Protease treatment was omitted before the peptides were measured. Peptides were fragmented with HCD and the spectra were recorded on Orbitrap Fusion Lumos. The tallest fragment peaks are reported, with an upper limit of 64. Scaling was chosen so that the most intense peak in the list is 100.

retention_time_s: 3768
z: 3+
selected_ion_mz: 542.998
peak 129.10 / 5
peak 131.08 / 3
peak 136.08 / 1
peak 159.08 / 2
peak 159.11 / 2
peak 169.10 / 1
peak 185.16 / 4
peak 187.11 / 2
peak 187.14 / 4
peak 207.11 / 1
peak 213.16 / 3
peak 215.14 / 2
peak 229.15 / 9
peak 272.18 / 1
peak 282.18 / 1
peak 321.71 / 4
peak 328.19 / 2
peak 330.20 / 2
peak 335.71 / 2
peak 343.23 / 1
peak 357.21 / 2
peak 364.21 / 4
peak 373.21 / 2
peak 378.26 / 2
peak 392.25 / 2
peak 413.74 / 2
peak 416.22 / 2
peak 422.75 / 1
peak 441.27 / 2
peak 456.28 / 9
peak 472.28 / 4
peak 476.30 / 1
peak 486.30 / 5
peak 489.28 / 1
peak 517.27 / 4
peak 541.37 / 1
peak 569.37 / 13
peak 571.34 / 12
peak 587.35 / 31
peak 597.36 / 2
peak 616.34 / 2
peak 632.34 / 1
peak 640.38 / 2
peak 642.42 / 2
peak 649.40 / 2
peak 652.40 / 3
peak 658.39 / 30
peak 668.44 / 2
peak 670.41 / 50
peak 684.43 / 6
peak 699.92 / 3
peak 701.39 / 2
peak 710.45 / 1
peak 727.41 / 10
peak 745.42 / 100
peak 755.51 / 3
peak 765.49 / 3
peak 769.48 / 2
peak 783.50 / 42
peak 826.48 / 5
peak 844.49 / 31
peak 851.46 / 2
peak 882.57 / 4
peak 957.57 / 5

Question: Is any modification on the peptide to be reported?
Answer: No, none.

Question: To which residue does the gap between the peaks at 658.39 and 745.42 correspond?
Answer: Subtraction gives 87.03, which matches the residue mass of serine (S) (87.03).

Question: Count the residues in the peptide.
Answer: Length: 15 residues.

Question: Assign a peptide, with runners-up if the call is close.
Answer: TLKEVVIVSATRTPI [0.99]

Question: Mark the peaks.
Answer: 131.08 [int SA-CO], 159.08 [int SA], 159.11 [int VS-CO], 169.10 [int VS-H2O], 185.16 [int VI-CO], 187.11 [int VS], 187.14 [a2], 213.16 [int VI], 215.14 [b2], 229.15 [y2], 328.19 [int EVV], 330.20 [y3], 335.71 [b6++], 343.23 [b3], 357.21 [int KEV], 364.21 [y7-H2O++], 373.21 [y7++], 392.25 [b7++], 413.74 [y8-H2O++], 416.22 [int SATR], 422.75 [y8++], 441.27 [int EVVI], 456.28 [int KEVV], 472.28 [b4], 476.30 [b9-H2O++], 486.30 [y4], 571.34 [b5], 587.35 [y5], 640.38 [y6-H2O], 642.42 [a6], 649.40 [b12++], 652.40 [b6-H2O], 658.39 [y6], 670.41 [b6], 699.92 [b13++], 727.41 [y7-H2O], 745.42 [y7], 755.51 [a7], 765.49 [b7-H2O], 783.50 [b7], 826.48 [y8-H2O], 844.49 [y8], 882.57 [b8], 957.57 [y9]

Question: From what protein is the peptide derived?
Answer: Acetyl-CoA acetyltransferase, mitochondrial (ACAT1, P24752), residues 38 to 52.